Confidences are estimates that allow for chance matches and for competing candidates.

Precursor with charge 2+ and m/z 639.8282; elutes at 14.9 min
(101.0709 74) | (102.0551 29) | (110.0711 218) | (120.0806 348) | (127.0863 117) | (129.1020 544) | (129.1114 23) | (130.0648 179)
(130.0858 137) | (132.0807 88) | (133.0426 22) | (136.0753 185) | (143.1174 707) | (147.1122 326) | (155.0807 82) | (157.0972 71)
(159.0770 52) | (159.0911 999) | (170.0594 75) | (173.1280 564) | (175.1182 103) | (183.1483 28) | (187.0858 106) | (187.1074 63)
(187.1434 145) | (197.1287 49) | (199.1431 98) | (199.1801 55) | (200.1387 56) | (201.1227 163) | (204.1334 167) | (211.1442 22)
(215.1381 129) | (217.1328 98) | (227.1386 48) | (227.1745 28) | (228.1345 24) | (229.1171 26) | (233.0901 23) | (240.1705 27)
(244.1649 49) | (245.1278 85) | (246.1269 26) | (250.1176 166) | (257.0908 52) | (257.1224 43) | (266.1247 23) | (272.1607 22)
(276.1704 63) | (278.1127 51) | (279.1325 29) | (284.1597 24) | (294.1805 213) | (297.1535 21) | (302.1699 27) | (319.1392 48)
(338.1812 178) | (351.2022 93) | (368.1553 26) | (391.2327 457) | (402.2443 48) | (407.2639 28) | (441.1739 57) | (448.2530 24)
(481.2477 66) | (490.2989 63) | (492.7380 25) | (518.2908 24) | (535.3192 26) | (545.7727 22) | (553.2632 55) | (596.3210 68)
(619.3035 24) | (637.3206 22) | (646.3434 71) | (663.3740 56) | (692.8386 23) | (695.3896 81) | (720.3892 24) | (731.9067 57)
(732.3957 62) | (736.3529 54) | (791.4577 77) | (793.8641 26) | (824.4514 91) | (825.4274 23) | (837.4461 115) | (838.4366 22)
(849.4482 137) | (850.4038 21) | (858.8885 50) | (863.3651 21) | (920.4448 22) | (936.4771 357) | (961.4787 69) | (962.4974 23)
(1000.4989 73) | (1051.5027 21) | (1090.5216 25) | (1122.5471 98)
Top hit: GVWSE[Carbamidomethyl]QQLFK
Conf.: 90%
PTMs: carbamidomethylation on E5 | Molecular formula: C59H87N15O17 | Precursor mass error: +1.1 ppm | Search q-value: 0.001 | Protein: Enoyl-[acyl-carrier-protein] reductase, mitochondrial (mecr, Q54YT4) | Residues: 118-127 | Measured neutral mass: 1277.642 Da
Identified fragments: 101.0709 (imm Q); 120.0806 (imm F); 129.1020 (a2); 130.0858 (y1-NH3); 147.1122 (y1); 157.0972 (b2); 159.0911 (imm W); 276.1704 (y2-H2O); 294.1805 (y2); 407.2639 (y3); 518.2908 (y4-NH3); 535.3192 (y4); 553.2632 (y8-NH3++); 646.3434 (y5-NH3); 663.3740 (y5); 849.4482 (y6); 936.4771 (y7); 1122.5471 (y8)

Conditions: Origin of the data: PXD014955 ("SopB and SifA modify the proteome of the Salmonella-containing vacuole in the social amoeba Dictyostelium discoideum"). Organisms in this study: Dictyostelium discoideum and Salmonella enterica subsp. enterica serovar Typhimurium str. 14028S. Sample conditions: fraction: gel slice 7. The protease here was trypsin. Fragment spectra were generated by HCD and measured on Q Exactive.